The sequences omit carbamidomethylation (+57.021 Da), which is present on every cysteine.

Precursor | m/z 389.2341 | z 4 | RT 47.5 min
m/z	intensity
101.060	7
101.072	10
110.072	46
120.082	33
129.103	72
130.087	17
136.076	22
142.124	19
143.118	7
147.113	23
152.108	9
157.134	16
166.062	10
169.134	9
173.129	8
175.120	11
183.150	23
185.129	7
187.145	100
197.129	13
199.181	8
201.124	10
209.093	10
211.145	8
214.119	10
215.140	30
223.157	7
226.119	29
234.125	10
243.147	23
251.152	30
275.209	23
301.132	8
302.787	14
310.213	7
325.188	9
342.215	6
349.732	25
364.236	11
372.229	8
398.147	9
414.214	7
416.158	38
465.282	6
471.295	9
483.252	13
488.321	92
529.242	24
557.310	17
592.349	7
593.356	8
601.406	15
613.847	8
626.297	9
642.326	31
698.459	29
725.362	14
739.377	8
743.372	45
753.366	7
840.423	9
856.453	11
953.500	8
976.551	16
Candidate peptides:
1) LTLLHYDPIVNKK (confident, 99%)
Formula: C73H120N18O19; Error: +6.2 ppm; Explained intensity: 66%; Backbone bonds with an ion: 9 of 12; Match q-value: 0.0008; Source protein: Large ribosomal subunit protein bL33m (Mrpl33, A6HA41); Protein positions: 41-53; Taxon: Rattus norvegicus; Precursor neutral mass: 1552.907 Da; Order not shown by the fragments: L1-T2, Y6-D7, V10-N11
Marked peaks:
- y1, 147.113
- y2, 275.209
- y4, 488.321
- y5, 601.406
- y6, 698.459
- y6^2, 349.732
- y8, 976.551
- y9^2, 557.310
- y10^2, 613.847
- b2, 215.140
- b7, 856.453
- y1-H2O, 129.103
- y1-NH3, 130.087
- y3-NH3, 372.229
- y4-NH3, 471.295
- b2-H2O, 197.129
- b3-H2O, 310.213
- a2, 187.145
- int(PI-CO), 183.150
- int(PI), 211.145
- int(VN), 214.119
- int(LH-CO), 223.157
- int(NK), 243.147
- int(LH), 251.152
- int(HY), 301.132
- int(VNK), 342.215
- int(LLH), 364.236
- int(LHY), 414.214
- int(HYD), 416.158
- int(TLLH), 465.282
- int(LHYD), 529.242
- Imm-H, 110.072
- Imm-Y, 136.076

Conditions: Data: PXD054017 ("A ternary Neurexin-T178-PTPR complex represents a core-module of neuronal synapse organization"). Species in the dataset: Mus musculus and Rattus norvegicus. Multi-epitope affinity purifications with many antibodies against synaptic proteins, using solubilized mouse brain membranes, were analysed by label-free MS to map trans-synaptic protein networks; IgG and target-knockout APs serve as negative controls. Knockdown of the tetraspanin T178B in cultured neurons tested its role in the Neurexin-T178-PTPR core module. Digestion was done with trypsin. How were the ions fragmented? By HCD.